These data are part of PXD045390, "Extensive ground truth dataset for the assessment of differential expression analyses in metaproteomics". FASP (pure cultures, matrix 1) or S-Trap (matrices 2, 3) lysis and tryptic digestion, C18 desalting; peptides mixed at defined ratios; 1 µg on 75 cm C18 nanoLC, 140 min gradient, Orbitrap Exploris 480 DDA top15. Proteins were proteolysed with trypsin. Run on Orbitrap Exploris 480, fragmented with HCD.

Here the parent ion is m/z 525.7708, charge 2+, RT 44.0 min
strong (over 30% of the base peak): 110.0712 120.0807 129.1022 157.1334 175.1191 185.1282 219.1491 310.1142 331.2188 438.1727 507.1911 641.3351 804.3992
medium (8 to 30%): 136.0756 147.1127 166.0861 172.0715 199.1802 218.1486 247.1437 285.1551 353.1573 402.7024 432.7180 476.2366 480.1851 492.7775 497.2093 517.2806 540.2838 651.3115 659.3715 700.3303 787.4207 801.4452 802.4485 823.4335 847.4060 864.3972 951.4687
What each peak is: 175.12 (y1); 540.28 (y4); 641.34 (y5); 804.40 (y6); 402.70 (y6 2+); 951.47 (y7); 476.24 (y7 2+); 247.14 (b2); 219.15 (a2); 110.07 (imm H); 120.08 (imm F); 136.08 (imm Y)
Rank 1: VFYTEHVR
Assignment confidence: 99%
Molecular formula: C49H71N13O13
Precursor error: -2.3 ppm
Share of listed intensity explained: 42%
Order not fixed by the main ion series: E5-V7